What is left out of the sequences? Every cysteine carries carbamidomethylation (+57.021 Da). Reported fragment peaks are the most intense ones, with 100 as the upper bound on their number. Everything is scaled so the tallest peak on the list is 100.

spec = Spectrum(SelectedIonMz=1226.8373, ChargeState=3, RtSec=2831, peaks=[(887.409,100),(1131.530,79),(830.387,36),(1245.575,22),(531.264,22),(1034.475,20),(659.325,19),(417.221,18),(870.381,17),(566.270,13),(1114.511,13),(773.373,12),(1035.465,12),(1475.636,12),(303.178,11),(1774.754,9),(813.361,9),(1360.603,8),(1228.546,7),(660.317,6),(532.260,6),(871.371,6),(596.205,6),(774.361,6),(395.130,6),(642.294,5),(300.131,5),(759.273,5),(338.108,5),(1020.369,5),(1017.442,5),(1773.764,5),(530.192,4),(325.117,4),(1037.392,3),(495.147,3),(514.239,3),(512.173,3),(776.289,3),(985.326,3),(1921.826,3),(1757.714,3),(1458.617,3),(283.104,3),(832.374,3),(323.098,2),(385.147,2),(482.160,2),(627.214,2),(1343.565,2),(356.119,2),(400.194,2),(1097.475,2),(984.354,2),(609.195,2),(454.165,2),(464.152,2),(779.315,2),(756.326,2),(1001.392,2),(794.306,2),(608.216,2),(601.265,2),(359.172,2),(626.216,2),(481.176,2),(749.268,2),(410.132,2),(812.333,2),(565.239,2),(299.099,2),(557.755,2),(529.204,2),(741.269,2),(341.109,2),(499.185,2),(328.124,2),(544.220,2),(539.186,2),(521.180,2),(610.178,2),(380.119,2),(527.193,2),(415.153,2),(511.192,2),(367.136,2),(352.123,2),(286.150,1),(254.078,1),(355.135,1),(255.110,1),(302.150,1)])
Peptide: NGGGSGSGGYNEGNSGGGQYFGGGQN(deam)DNPFGGNQNNQR
How sure: fairly high, 85%
Alternatives: none close
Molecular formula: C147H208N52O61; Monoisotopic mass: 3677.4772 Da; Mass error: +3.5 ppm; Explained intensity: 75%; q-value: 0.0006; Protein: Single-stranded DNA-binding protein A (ssbA, P37455); Protein's organism: Bacillus subtilis; Neutral mass: 3677.490 Da; Stretches of unproven order: N1-Y10, N11-E12, G13-Y20, G22-Q25, Q37-R38
Peak identities: 286.150 (y2-NH3) | 300.131 (internal GNQ) | 302.150 (internal PFG) | 303.178 (y2) | 355.135 (b5-H2O) | 356.119 (b5-NH3) | 359.172 (internal NPF) | 400.194 (y3-NH3) | 417.221 (y3) | 499.185 (b7-H2O) | 514.239 (y4-NH3) | 531.264 (y4) | 557.755 (y10-NH3++) | 566.270 (y10++) | 642.294 (y5-NH3) | 659.325 (y5) | 773.373 (y6) | 776.289 (b10-H2O) | 794.306 (b10) | 813.361 (y7-NH3) | 830.387 (y7) | 870.381 (y8-NH3) | 887.409 (y8) | 1017.442 (y9-NH3) | 1020.369 (b12-NH3) | 1034.475 (y9) | 1037.392 (b12) | 1114.511 (y10-NH3) | 1131.530 (y10) | 1228.546 (y11-NH3) | 1245.575 (y11) | 1343.565 (y12-NH3) | 1360.603 (y12) | 1475.636 (y13) | 1757.714 (y17-NH3) | 1774.754 (y17) | 1921.826 (y18)

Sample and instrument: The specimen is from Bacillus subtilis. Proteolytic enzyme: trypsin. These spectra were measured on TripleTOF 5600.